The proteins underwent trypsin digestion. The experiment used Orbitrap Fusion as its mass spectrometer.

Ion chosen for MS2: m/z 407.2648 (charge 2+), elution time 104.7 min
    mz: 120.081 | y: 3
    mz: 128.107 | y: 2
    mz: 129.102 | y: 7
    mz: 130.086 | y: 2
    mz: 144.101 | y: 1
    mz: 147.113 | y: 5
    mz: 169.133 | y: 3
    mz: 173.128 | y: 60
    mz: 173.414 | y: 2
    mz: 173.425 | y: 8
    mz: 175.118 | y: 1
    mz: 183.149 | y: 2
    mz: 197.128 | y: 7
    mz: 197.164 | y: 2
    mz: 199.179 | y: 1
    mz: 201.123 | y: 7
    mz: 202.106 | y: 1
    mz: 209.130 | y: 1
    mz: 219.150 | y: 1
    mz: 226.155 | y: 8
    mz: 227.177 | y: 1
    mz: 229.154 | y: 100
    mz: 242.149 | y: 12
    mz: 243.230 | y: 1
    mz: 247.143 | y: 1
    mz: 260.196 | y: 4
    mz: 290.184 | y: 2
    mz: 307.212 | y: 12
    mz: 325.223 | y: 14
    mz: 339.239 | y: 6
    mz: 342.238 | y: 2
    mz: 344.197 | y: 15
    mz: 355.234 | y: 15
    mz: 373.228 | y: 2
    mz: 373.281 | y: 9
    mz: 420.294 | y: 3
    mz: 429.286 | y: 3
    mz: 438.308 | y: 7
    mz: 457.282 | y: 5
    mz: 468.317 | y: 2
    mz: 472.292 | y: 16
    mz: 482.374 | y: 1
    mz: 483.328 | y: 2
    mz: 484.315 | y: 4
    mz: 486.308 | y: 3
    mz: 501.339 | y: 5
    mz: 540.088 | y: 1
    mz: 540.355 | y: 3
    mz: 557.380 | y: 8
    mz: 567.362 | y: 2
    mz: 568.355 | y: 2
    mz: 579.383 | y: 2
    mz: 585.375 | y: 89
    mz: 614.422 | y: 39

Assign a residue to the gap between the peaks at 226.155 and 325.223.
Observed difference: 99.068. Matching residue: valine (V). Residue mass: 99.068.

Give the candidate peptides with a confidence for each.
#1 KPVFLPL	0.90

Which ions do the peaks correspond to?
  120.08 F immonium
  169.13 int. PV-CO
  197.13 int. PV
  209.13 b2-NH3
  219.15 int. VF-CO
  226.16 b2
  229.15 y2
  247.14 int. VF
  307.21 b3-H2O
  325.22 b3
  342.24 y3
  344.20 int. PVF
  457.28 int. PVFL
  472.29 b4
  557.38 a5
  567.36 b5-H2O
  568.36 b5-NH3
  585.38 b5

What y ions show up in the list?
y2 and y3.

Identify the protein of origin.
Histidinol-phosphatase (CLOSTASPAR_02112, C0CYN5, [Clostridium] asparagiforme), residues 262 to 268.